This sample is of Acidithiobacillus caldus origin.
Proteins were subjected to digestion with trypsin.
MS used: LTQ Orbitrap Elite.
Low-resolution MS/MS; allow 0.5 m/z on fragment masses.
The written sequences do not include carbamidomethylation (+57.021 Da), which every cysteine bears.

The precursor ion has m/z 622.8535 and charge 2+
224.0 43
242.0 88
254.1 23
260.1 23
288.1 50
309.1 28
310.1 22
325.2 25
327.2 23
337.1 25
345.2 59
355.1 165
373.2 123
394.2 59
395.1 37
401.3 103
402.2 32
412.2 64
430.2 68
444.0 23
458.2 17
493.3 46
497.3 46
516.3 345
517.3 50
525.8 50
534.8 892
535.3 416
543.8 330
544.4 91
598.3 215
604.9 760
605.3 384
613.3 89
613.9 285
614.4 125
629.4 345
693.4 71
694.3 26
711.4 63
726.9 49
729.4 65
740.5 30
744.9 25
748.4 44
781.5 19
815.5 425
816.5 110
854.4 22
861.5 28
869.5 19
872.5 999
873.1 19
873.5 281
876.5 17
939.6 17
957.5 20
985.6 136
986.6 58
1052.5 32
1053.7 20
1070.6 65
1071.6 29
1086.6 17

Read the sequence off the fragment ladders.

Precursor neutral mass is 1243.692 Da (m/z 622.8535, charge state 2+).

y series from the C-terminal end, starting value H2O + H+ (19.018):
y2 288.1: +269.1 = a mass that would fit L/I + R
y3 401.3: +113.2 = L/I
y4 516.3: +115.0 = D
y5 629.4: +113.1 = L/I
y6 815.5: +186.1 = W
y7 872.5: +57.0 = G
y8 985.6: +113.1 = L/I
What is left from the last y ion to MH+: 259.1 = a mass that would fit C(+57.02) + V, or K/Q + M

The b-ion series, read from the N-terminus, with a start of 1.007 (one proton):
b ion 260.1: +259.1 = a mass that would fit C(+57.02) + V, or K/Q + M
b ion 373.2: +113.1 = L/I
b ion 430.2: +57.0 = G
b ion 729.4: +299.2 = a mass that would fit L/I + W
b ion 957.5: +228.1 = a mass that would fit D + L/I, or E + V, or M + P, or N + N
b ion 1070.6: +113.1 = L/I
Difference between MH+ less water and the last b ion: 156.1 = R

The steps fix <gap 259.1>LGWLDLLR, where a mass stands for residues that they leave open. I and L are not distinguished.

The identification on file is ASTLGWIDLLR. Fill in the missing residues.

259.1: AST, 259.117 by calculation
Whole peptide: calculated 1243.692 Da, measured 1243.692.

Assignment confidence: 0.99
Identified fragments:
872.5  y7
534.8  y9-H2O++
815.5  y6
629.4  y5
516.3  y4
543.8  y9++
613.9  p-H2O++
598.3  b6-H2O
355.1  b4-H2O
985.6  y8
373.2  b4
816.5  y6 isotope
401.3  y3
242.0  b3-H2O
430.2  b5
729.4  b7
1070.6  b10
412.2  b5-H2O
711.4  b7-H2O
345.2  a4
986.6  y8 isotope
288.1  y2
517.3  y4 isotope
493.3  y8++
402.2  y3 isotope
1052.5  b10-H2O
1071.6  b10 isotope
260.1  b3
854.4  y7-H2O
1053.7  b10-H2O isotope
957.5  b9
939.6  b9-H2O